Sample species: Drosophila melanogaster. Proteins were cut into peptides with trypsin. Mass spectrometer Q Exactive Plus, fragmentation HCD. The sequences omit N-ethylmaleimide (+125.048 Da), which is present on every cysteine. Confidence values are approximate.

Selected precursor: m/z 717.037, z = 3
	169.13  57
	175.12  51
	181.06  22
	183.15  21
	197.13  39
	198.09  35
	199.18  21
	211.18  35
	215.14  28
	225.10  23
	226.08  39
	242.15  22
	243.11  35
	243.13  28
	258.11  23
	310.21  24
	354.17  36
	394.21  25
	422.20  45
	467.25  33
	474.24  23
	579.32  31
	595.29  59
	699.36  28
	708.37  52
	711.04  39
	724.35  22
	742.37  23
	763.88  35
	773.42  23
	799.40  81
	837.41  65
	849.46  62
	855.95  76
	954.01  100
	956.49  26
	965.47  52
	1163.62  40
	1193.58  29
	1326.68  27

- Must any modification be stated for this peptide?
  Negative.

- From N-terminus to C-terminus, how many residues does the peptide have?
  It has 19 residues.

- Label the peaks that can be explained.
  175.12 [y(1)+ +R], 579.32 [y(4)+ +FKE], 849.46 [y(7)+ +GNV], 1163.62 [y(10)+ +SNL], 1326.68 [y(11)+ +Y], 699.36 [y(12)++ +A], 763.88 [y(13)++ +E], 799.40 [y(14)++ +A], 855.95 [y(15)++ +L], 954.01 [y(17)++ +PV], 243.11 [b(2)+ +QN], 225.10 [b(2)-H2O+], 226.08 [b(2)-NH3+], 422.20 [b(4)-NH3+], 711.04 [precursor-H2O+++], 169.13 [int PV-CO], 197.13 [int PV], 310.21 [int PVL]

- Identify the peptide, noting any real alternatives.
  QNPVLAEAYSNLGNVFKER (high, 99%)

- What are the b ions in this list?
  b2.

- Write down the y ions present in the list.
  y1, y4, y7, y10, y11, y12, y13, y14, y15 and y17.